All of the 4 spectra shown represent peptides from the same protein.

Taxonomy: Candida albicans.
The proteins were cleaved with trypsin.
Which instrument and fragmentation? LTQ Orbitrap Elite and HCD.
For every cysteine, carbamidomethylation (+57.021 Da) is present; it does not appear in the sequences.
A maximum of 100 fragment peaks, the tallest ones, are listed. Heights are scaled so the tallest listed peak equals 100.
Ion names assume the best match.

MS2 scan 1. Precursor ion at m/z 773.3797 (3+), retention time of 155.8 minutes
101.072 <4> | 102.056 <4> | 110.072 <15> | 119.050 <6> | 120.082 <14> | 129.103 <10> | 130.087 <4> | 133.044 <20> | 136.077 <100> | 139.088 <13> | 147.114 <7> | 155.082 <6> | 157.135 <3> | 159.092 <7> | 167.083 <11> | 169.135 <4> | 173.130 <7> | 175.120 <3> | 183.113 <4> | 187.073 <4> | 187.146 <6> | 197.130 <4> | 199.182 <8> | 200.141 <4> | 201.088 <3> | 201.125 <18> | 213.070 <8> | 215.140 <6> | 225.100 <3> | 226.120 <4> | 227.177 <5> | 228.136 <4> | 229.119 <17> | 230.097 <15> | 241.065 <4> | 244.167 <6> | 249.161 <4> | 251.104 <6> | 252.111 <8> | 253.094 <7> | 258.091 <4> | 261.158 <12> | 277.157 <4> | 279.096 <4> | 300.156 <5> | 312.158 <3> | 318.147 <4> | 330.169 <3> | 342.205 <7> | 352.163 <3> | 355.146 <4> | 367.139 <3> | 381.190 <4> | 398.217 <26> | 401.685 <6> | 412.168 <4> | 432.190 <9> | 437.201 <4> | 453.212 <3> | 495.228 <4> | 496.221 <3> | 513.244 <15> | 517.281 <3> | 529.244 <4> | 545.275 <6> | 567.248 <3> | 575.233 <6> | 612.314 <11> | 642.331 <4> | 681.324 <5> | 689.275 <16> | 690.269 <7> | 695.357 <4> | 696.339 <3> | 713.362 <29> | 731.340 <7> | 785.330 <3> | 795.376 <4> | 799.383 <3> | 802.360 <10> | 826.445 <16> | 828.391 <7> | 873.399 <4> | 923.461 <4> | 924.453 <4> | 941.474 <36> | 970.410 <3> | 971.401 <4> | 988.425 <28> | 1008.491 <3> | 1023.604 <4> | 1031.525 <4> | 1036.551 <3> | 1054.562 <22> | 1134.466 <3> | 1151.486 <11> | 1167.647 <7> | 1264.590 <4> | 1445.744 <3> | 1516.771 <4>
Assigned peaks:
147.114 y1
261.158 y2
398.217 y3
513.244 y4
612.314 y5
713.362 y6
826.445 y7
941.474 y8
1054.562 y9
1167.647 y10
1445.744 y12
1516.771 y13
258.091 b2
355.146 b3
412.168 b4
575.233 b5
689.275 b6
802.360 b7
873.399 b8
988.425 b9
1151.486 b10
129.103 y1-H2O
130.087 y1-NH3
381.190 y3-NH3
496.221 y4-NH3
695.357 y6-H2O
696.339 y6-NH3
923.461 y8-H2O
924.453 y8-NH3
1036.551 y9-H2O
785.330 b7-NH3
970.410 b9-H2O
971.401 b9-NH3
1134.466 b10-NH3
133.044 a1
230.097 a2
155.082 int(PG)
173.130 int(TV-CO)
183.113 int(TV-H2O)
187.073 int(AD)
187.146 int(IT-CO)
197.130 int(IT-H2O)
199.182 int(LI-CO)
200.141 int(NI-CO)
201.125 int(TV)
215.140 int(IT)
225.100 int(DH-CO)
227.177 int(LI)
228.136 int(NI)
229.119 int(ID)
249.161 int(YL-CO)
252.111 int(HN)
253.094 int(DH)
277.157 int(YL)
300.156 int(IAD)
312.158 int(DIT-H2O)
318.147 int(PGY)
330.169 int(DIT)
342.205 int(LID)
352.163 int(VDH)
367.139 int(DHN)
432.190 int(PGYN)
453.212 int(TVDH)
529.244 int(PPGYN)
545.275 int(PGYNI)
642.331 int(PPGYNI)
110.072 immonium H
136.077 immonium Y
Call: CPPGYNIADYLIDITVDHNK - very likely

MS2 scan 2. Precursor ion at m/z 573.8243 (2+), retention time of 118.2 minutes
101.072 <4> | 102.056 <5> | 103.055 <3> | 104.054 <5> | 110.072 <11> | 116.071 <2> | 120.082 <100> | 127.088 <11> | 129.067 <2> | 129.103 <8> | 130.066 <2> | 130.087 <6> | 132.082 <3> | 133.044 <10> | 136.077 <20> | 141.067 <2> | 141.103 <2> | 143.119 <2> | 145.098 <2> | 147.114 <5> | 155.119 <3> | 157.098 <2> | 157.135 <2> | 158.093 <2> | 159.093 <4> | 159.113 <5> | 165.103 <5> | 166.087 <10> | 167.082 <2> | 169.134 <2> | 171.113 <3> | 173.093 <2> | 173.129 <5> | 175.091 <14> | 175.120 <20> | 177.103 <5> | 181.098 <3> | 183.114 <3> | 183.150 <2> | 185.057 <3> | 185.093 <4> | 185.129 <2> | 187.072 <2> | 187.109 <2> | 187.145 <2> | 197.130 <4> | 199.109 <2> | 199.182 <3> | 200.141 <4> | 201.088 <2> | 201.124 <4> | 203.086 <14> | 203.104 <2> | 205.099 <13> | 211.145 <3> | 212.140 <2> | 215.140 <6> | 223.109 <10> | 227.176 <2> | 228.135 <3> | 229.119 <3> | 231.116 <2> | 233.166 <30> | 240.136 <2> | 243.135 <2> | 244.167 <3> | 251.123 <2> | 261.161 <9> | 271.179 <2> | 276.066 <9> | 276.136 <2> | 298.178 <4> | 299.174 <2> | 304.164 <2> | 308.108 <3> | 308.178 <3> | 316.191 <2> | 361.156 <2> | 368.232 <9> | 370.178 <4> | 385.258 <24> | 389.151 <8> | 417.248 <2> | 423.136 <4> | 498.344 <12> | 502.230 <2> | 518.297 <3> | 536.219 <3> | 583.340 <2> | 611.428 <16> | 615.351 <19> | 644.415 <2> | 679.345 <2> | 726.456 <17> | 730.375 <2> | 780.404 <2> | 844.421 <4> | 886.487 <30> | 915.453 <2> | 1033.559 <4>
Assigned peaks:
175.120 y1
385.258 y3
498.344 y4
611.428 y5
726.456 y6
886.487 y7
1033.559 y8
261.161 b2
536.219 b4
158.093 y1-NH3
271.179 y2-NH3
368.232 y3-NH3
233.166 a2
183.150 int(IP-CO)
199.182 int(II-CO)
201.124 int(DI-CO)
211.145 int(IP)
227.176 int(II)
229.119 int(DI)
276.066 int(CD)
308.108 int(FC)
389.151 int(CDI)
423.136 int(FCD)
120.082 immonium F
133.044 immonium C(cam)
Call: LFCDIIPLR - near certain

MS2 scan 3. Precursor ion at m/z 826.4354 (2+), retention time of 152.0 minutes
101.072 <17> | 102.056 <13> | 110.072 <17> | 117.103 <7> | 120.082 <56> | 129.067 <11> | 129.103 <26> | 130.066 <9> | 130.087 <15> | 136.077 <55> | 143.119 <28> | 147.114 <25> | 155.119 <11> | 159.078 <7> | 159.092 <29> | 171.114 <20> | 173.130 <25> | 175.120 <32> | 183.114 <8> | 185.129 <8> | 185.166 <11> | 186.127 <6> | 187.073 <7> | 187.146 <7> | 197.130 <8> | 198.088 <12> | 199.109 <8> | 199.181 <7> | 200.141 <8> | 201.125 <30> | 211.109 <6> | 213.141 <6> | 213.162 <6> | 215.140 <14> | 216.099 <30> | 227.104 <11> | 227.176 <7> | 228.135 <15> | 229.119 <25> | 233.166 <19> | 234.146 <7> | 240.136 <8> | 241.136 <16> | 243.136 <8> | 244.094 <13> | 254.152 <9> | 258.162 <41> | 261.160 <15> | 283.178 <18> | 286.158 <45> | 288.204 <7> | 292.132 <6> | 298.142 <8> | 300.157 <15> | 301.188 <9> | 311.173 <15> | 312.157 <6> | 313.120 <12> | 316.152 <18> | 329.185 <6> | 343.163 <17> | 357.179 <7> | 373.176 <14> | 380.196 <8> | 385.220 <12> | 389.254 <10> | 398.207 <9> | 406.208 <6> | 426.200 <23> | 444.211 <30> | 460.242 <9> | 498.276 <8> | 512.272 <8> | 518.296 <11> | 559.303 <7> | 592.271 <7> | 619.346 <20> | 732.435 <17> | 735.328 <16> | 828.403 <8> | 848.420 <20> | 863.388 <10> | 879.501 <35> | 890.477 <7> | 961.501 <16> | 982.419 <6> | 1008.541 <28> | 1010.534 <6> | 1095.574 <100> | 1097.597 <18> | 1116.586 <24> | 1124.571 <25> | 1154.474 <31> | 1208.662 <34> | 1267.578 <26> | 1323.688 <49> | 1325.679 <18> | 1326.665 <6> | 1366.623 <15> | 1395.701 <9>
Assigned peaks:
175.120 y1
288.204 y2
389.254 y3
518.296 y4
619.346 y5
732.435 y6
879.501 y7
1008.541 y8
1095.574 y9
1208.662 y10
1323.688 y11
129.067 b2
216.099 b3
329.185 b4
444.211 b5
198.088 b3-H2O
311.173 b4-H2O
426.200 b5-H2O
101.072 a2
301.188 a4
298.142 int(SID-H2O)
316.152 int(SID)
373.176 int(GSID)
102.056 immonium E
120.082 immonium F
Call: AGSIDISEFLTETIR - near certain

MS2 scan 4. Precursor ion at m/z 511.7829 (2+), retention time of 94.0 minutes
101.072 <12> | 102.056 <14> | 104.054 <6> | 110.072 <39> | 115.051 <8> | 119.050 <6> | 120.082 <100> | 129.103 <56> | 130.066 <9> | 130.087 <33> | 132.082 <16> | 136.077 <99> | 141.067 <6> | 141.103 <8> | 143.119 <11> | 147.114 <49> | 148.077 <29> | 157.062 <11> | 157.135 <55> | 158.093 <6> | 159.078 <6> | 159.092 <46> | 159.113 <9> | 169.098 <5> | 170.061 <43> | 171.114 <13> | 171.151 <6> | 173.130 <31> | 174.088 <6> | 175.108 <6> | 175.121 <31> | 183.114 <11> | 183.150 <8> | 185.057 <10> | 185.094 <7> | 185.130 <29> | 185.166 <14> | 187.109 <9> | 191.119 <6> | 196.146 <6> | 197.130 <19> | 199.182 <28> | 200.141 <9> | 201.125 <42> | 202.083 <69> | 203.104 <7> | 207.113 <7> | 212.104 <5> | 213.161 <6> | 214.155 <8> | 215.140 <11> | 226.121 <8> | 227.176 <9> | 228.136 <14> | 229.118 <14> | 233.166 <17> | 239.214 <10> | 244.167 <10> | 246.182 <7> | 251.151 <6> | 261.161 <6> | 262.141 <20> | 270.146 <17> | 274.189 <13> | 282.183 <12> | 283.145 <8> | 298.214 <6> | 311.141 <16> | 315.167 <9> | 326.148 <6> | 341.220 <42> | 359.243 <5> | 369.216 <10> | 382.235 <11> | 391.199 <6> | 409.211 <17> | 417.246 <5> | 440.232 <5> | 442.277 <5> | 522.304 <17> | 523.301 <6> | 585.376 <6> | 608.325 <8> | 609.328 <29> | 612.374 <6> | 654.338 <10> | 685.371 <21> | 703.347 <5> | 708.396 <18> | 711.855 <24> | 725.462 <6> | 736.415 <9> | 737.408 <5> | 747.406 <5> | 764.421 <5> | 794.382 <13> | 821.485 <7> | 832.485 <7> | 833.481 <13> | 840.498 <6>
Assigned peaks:
147.114 y1
262.141 y2
409.211 y3
609.328 y5
708.396 y6
821.485 y7
202.083 b2
315.167 b3
129.103 y1-H2O
130.087 y1-NH3
391.199 y3-H2O
185.057 b2-NH3
174.088 a2
120.082 immonium F
Call: SNIVSLFDK - near certain

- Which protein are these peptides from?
  ATP-dependent permease (ADP1, A0A1D8PT53).

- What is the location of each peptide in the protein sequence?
  AGSIDISEFLTETIR (258-272), SNIVSLFDK (590-598), CPPGYNIADYLIDITVDHNK (627-646), LFCDIIPLR (864-872).

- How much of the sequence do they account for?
  Of the 1038 residues in the protein, the peptides cover 53, or 5%.